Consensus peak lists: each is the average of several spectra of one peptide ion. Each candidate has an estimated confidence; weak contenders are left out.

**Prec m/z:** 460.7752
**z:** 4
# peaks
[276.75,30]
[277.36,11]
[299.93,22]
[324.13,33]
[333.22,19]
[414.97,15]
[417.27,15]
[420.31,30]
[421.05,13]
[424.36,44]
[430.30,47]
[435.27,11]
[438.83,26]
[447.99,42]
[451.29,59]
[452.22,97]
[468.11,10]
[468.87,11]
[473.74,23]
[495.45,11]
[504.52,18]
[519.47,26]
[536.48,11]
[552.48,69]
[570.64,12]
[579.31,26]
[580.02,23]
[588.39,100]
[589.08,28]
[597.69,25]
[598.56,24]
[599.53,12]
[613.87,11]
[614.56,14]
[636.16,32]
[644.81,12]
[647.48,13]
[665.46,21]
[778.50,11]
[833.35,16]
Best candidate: (itraq8)-DVQWLQTITK(itraq8) (confidence 0.99)
PTMs: an iTRAQ 8-plex tag on the N-terminus and an iTRAQ 8-plex tag on K10
Chemical formula: C70[13C]14H138N20[15N]2O23
Explained intensity: 50%
Bond coverage: 8 of 9
Peak labels: 451.29 -> y1, 552.48 -> y2, 276.75 -> y2++, 665.46 -> y3, 333.22 -> y3++, 447.99 -> y5++, 504.52 -> y6++, 597.69 -> y7++, 420.31 -> b1, 519.47 -> b2, 833.35 -> b4, 473.74 -> b5++, 588.39 -> b7++, 644.81 -> b8++, 636.16 -> b8-H2O++, 647.48 -> b3 or y3-H2O

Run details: The sample was sourced from Arabidopsis thaliana. Precursors were fragmented using CID. Fragments were measured at unit resolution, so match them within 0.5 m/z.